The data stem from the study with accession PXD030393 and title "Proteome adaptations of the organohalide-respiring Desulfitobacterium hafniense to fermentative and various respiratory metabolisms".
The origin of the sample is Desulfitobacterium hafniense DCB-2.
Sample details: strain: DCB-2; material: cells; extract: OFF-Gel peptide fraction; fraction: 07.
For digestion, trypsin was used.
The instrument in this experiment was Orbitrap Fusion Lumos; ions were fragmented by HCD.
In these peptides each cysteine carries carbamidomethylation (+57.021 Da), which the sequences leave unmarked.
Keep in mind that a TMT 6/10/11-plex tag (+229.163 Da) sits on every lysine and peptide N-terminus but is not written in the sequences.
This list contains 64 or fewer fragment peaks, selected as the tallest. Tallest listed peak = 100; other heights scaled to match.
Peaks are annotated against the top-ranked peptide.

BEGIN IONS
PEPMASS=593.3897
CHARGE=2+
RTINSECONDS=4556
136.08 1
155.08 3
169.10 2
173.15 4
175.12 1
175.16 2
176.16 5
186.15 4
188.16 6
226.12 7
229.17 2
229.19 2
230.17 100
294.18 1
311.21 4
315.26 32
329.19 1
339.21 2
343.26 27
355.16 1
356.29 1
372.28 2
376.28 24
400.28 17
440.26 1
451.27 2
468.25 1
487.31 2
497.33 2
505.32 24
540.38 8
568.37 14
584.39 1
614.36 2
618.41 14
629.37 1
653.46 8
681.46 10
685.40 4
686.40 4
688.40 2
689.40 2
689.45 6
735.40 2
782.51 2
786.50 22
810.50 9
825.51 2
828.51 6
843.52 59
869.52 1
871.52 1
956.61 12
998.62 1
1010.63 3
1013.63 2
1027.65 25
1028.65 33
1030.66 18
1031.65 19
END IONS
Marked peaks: 376.28 y_1 +K, 505.32 y_2 +E, 618.41 y_3 +I, 689.45 y_4 +A, 786.50 y_5 +P, 843.52 y_6 +G, 343.26 b_1 +I, 400.28 b_2 +G, 497.33 b_3 +P, 568.37 b_4 +A, 681.46 b_5 +I, 810.50 b_6 +E, 487.31 y_2-H2O, 825.51 y_6-H2O, 315.26 a_1, 372.28 a_2, 540.38 a_4, 653.46 a_5, 782.51 a_6, 584.39 prec-H2O^2, 155.08 int. GP, 169.10 int. PA, 226.12 int. GPA, 339.21 int. GPAI, 230.17 cleaved tag
Leading candidate: IGPAIEK [firm, 99%]
Calculated monoisotopic mass: 1184.7535 Da; Share of listed intensity explained: 69%; Cleavages seen: 6 of 6; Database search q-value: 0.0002; Protein's organism: Desulfitobacterium hafniense